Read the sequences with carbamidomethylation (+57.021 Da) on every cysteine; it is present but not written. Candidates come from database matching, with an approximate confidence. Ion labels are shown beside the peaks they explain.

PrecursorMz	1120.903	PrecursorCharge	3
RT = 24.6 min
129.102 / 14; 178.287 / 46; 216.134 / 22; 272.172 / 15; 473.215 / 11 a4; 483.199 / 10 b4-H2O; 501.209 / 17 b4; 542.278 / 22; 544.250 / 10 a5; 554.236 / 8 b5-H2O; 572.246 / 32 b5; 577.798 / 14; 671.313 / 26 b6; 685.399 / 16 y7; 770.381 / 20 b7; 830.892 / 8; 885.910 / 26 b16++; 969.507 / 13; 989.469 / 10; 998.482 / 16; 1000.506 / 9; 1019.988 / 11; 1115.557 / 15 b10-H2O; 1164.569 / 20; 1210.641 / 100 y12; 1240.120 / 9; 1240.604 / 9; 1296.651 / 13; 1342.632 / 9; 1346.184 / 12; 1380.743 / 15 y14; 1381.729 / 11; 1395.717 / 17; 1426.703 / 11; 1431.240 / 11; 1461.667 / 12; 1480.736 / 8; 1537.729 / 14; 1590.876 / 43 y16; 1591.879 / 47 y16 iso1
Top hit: EAYHAVVLSYGAEDHQPLGIPGEELPGVVSAR 90%
Mods: none | Molecular formula: C150H230N40O48 | Backbone bonds with an ion: 8 of 31 | From protein: NADPH:adrenodoxin oxidoreductase, mitochondrial (Fdxr, Q61578) | Location: 127-158 | Species: Mus musculus | Precursor neutral mass: 3359.687 Da | Residues whose order the peaks leave open: E1-H4, L8-Q16, P17-L18, G19-I20, P21-L25, P26-R32

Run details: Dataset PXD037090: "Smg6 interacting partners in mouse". The specimen is from Mus musculus. Experimental condition: material: chromatoid body from testis; genotype: Smg6 germ-cell conditional knockout (Ngn3-Cre); extract: DDX4 immunoprecipitation (chromatoid body isolation). Digestion of the proteins employed trypsin. The measurements used LTQ Orbitrap Elite as the mass spectrometer and HCD for fragmentation.